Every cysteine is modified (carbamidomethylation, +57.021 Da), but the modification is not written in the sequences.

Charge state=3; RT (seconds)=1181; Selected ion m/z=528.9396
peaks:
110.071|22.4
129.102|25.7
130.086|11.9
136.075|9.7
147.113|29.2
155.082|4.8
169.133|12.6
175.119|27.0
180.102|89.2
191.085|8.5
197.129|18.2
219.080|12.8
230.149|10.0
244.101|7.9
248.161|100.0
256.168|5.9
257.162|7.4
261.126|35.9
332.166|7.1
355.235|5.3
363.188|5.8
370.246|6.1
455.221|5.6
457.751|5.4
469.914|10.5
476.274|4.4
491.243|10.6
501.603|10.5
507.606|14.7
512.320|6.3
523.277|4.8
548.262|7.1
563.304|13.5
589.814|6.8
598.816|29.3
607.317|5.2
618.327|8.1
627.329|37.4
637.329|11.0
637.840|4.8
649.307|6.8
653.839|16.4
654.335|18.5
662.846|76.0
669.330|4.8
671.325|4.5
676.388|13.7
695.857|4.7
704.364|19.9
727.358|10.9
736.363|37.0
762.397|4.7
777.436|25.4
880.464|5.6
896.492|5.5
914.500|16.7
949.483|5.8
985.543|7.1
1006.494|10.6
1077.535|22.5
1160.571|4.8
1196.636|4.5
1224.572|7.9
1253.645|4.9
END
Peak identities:
147.11 → y1
248.16 → y2
363.19 → y3
476.27 → y4
563.30 → y5
676.39 → y6
777.44 → y7
914.50 → y8
457.75 → y8²⁺
985.54 → y9
1196.64 → y11
598.82 → y11²⁺
1253.65 → y12
627.33 → y12²⁺
662.85 → y13²⁺
736.36 → y14²⁺
491.24 → y14³⁺
261.13 → b2
332.17 → b3
671.33 → b7
455.22 → b9²⁺
669.33 → b13²⁺
129.10 → y1-H2O
130.09 → y1-NH3
230.15 → y2-H2O
896.49 → y8-H2O
589.81 → y11-H2O²⁺
618.33 → y12-H2O²⁺
653.84 → y13-H2O²⁺
654.34 → y13-NH3²⁺
704.36 → y14-CH4SO²⁺
727.36 → y14-H2O²⁺
197.13 → b2-CH4SO
607.32 → b7-CH4SO
507.61 → p-CH4SO³⁺
155.08 → int. GP
191.09 → int. M[Oxidation]A-CO
219.08 → int. M[Oxidation]A
110.07 → imm. H
Possible identities:
- IM[Oxidation]AGPNAHTLSLDTK: confident, 99%
Theoretical neutral mass: 1583.7977 Da; Precursor error: -0.5 ppm; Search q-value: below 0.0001; Observed mass: 1583.797 Da

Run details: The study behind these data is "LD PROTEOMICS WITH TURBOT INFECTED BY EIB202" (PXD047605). Biological source: Scophthalmus maximus. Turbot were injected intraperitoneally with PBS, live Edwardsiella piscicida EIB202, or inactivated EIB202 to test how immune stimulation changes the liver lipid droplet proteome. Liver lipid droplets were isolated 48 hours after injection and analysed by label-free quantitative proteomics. The sample: material: liver lipid droplets; time: 48 hours post-injection; treatment: PBS injection (control). Cleaved with trypsin. Acquired on Q Exactive HF with HCD.